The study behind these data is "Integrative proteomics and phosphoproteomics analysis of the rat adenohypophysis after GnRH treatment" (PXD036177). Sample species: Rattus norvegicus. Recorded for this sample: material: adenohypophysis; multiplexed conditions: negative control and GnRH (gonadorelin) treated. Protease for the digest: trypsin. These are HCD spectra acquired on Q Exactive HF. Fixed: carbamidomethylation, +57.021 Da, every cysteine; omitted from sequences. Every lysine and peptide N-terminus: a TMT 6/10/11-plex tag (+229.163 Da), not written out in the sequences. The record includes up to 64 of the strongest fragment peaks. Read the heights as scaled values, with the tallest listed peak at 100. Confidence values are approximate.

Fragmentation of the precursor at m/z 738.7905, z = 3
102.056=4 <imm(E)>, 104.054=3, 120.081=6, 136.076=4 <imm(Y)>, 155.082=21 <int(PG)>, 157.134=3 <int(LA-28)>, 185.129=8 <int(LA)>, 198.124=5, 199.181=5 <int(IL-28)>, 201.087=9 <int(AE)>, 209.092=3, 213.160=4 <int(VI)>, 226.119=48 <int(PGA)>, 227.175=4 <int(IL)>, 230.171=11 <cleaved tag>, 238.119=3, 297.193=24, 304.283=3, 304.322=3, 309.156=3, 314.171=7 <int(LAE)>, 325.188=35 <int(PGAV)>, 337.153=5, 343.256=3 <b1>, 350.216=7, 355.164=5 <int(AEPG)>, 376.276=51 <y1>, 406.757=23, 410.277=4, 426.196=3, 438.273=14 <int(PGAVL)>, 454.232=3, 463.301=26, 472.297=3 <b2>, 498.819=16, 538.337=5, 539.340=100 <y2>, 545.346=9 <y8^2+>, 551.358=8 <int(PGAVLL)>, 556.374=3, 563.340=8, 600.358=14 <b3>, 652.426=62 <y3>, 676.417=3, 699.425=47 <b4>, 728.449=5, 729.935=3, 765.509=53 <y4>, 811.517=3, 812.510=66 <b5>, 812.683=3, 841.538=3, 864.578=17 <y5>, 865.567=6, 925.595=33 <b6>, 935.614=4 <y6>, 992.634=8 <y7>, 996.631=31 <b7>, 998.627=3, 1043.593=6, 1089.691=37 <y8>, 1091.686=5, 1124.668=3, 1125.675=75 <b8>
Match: IEQVILAEPGAVLLYK
Reliability: almost certain
PTMs: only the fixed ones
Precursor mass error: +2.5 ppm
Explained intensity: 80%
Cleavages seen: 15 of 15
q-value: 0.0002
Protein match: Conserved oligomeric Golgi complex subunit 6 (Cog6, Q68FP9)
Position in protein: 361-376
Protein's organism: Rattus norvegicus
Order not shown by the fragments: none